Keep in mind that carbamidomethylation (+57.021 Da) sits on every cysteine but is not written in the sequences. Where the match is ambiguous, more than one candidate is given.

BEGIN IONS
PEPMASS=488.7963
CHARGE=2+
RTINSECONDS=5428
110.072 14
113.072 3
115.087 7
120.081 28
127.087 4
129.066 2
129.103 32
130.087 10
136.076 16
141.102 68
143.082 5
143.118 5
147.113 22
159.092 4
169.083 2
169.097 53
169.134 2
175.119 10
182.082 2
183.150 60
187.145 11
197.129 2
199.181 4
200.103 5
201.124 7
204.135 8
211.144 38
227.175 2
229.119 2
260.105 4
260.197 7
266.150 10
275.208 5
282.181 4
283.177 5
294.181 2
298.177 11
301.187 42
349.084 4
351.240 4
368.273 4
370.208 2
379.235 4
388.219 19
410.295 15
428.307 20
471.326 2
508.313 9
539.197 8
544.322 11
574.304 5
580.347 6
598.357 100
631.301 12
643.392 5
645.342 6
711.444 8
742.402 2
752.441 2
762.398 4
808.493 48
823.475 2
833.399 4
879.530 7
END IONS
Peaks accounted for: y6 (598.357), a2 (141.102), internal PL-CO (183.150), b2 (169.097), y8 (808.493), y3 (301.187), internal PL (211.144), y1-H2O (129.103), y1 (147.113), y4 (388.219), internal PLS (298.177), y1-NH3 (130.087), b3 (266.150), internal PLPLS (508.313), y2 (204.135), y7 (711.444), internal LS (201.124), y9 (879.530), y6-H2O (580.347), y3-H2O (283.177), b4 (379.235), a4 (351.240), internal APL (282.181), y4-H2O (370.208)
Best match: PAPLPLSPGK
Chance of being right: 99%
PTMs: none
Chemical formula: C46H77N11O12
Precursor error: +2.8 ppm
From protein: Transcription factor Sp2 (SP2, Q02086)
Location: 72-81
Residues the ladder does not order: P5-L6

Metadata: Taxonomy: Homo sapiens. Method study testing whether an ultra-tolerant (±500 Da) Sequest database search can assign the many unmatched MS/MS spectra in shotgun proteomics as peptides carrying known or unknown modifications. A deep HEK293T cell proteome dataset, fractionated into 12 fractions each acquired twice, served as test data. Experimental condition: strain: HEK293T; material: cells; method: Q Exactive, data-dependent MS/MS. Enzyme: trypsin. Fragmentation | HCD.